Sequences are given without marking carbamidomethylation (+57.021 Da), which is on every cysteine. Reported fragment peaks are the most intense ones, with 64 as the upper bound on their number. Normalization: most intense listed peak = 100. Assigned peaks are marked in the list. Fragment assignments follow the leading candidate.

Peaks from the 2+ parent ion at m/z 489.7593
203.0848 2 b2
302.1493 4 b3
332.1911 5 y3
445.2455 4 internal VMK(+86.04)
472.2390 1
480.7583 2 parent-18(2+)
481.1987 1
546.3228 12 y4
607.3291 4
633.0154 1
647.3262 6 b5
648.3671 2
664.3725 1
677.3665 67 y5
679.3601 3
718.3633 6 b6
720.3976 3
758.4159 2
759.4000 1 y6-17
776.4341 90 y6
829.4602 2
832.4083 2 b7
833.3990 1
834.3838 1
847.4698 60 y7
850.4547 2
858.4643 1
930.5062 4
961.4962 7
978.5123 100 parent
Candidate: MAVMK(+86.04)ANK
Confidence: probable, 90%
Competing matches: none close
Chemical formula: C41H75N11O12S2
Intensity explained: 91%
Bond coverage: 7 of 7
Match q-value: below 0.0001
Organism: Mus musculus
Observed mass: 977.504 Da

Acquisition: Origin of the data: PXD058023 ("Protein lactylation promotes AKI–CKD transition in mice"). The sample is from Mus musculus. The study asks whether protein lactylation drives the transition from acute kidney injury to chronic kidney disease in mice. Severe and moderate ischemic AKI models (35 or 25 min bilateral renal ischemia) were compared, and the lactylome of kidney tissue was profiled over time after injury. Proteolytic enzyme: trypsin. Which instrument? timsTOF Pro. The peak lists were processed by MaxQuant, which moves fragments of known charge to their 1+ m/z.